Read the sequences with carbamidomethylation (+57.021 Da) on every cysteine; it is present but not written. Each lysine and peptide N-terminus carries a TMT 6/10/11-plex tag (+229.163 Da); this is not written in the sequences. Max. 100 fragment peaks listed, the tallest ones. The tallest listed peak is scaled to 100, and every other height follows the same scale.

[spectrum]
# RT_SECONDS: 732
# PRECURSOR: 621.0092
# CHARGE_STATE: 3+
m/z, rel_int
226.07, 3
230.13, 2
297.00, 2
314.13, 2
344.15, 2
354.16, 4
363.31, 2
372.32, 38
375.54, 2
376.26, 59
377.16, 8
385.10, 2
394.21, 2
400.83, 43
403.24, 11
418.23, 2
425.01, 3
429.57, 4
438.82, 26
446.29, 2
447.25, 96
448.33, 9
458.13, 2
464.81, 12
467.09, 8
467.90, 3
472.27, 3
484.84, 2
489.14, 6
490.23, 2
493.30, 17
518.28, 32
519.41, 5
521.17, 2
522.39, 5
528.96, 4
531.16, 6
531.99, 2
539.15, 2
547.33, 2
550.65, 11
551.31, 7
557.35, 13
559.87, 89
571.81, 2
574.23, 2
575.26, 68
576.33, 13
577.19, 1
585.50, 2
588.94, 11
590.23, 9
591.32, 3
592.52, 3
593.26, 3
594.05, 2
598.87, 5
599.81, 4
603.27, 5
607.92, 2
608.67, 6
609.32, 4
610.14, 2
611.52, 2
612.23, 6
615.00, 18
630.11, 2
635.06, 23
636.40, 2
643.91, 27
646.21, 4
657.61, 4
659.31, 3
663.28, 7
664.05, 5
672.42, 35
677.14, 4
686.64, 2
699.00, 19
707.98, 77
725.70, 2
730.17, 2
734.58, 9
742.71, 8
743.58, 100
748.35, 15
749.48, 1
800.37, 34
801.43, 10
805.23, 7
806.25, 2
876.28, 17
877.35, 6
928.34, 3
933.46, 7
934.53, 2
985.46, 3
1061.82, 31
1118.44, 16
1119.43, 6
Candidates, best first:
#1 STATSAGAGQGPAGAAK (prob. 0.99)
Error: -2.6 ppm
Share of listed intensity explained: 84%
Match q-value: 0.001
Organism: Homo sapiens
Specificity: one end was not made by the enzyme
Residues whose order the peaks leave open: S1-A3, S5-A6
Annotation: 743.58: b16++ or y6+, 447.25: y2+, 559.87: b11++, 707.98: b15++, 575.26: y4+, 376.26: y1+, 400.83: y7++, 372.32: y6++, 672.42: b14++, 800.37: y7+, 518.28: y3+, 643.91: b13++, 438.82: b8++, 635.06: b13-H2O++, 699.00: b15-H2O++, 615.00: p-H2O+++, 876.28: b8+, 493.30: y9++, 1118.44: b11+, 748.35: b6+, 576.33: y4+ iso1, 557.35: y11++ or y4-H2O+, 464.81: y8++, 403.24: b7++, 550.65: b11-H2O++, 801.43: y7+ iso1, 590.23: b4+, 734.58: b16-H2O++, 448.33: y2+ iso1, 467.09: b9++, 377.16: y1+ iso1, 805.23: b7+, 933.46: b9+, 1119.43: b11+ iso1, 489.14: b3+, 877.35: b8+ iso1, 519.41: y3+ iso1, 646.21: y5+, 528.96: y10++, 928.34: y8+, 591.32: b4+ iso1, 659.31: b5-H2O+, 985.46: y9+, 490.23: b3+ iso1, 806.25: b7+ iso1, 934.53: b9+ iso1, 749.48: b6+ iso1

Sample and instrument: Species: Homo sapiens. Recorded for this sample: material: cells (streptavidin-enriched proximity-labeled proteins); genotype: doxycycline-inducible AT1R-APEX overexpression; extract: biotin-streptavidin enrichment; method: TMT multiplexed labeling, Orbitrap. The proteins were cleaved with trypsin. Which fragmentation method? CID. Expect fragment mass errors of up to 0.5 m/z.